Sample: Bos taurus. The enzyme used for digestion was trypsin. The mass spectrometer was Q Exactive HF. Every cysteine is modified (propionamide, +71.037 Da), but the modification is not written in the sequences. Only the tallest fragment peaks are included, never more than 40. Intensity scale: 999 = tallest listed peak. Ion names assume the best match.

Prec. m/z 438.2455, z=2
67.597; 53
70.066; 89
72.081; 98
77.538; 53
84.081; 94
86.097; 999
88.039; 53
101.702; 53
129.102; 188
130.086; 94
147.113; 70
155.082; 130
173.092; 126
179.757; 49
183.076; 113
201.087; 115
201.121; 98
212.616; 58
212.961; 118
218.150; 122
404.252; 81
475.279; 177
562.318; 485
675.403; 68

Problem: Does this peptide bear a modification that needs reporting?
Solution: No modification to report.

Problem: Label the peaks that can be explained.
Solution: 147.113 y1 +K | 218.150 y2 +A | 404.252 y4 +SV | 562.318 y6 +SA | 675.403 y7 +L | 201.087 b2 +EA | 129.102 y1-H2O | 130.086 y1-NH3 | 201.121 y2-NH3 | 183.076 b2-H2O | 173.092 a2 | 72.081 imm(V) | 84.081 imm(K-NH3) | 86.097 imm(L/I)

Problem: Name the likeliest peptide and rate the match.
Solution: EALSASVAK, confident, 99%

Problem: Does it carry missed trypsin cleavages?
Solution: Missed sites: 0.